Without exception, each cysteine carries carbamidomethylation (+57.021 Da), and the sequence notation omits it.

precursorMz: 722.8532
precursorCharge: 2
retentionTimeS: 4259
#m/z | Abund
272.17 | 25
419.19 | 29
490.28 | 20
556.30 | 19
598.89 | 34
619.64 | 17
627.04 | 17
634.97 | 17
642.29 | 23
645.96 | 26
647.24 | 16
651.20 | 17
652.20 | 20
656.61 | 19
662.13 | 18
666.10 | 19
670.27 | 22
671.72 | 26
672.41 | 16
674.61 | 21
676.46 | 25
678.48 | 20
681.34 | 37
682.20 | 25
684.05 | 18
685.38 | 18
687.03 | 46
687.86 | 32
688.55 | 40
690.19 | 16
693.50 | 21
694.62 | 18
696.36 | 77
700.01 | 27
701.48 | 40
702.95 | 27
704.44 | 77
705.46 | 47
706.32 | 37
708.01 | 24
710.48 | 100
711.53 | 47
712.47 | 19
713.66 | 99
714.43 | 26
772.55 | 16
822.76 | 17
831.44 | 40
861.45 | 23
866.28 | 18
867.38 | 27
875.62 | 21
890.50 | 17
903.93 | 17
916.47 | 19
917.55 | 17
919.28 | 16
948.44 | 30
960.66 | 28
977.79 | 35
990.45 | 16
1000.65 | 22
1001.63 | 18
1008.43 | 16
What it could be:
1. TFTFSQGWAFPR (prob. 0.99)
PTMs: none
Chemical formula: C70H93N17O17
Calculated monoisotopic mass: 1443.6935 Da
Precursor mass error: -1.2 ppm
Matched intensity: 19%
Bonds covered: 8 of 11
Peak labels: p-H2O^2+ (713.66), y10^2+ (598.89), y8 (948.44), y3 (419.19), y2 (272.17), y5 (676.46), y7 (861.45), y4 (490.28), a5 (556.30), y11^2+ (672.41), b9-H2O (1008.43)

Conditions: Only two runs are present: one labelled as a control and one labelled 'PDSSalt', probably a salt treatment or a different sample type. Protein cleavage by trypsin. Fragmentation was carried out by CID. Expect fragment mass errors of up to 0.5 m/z.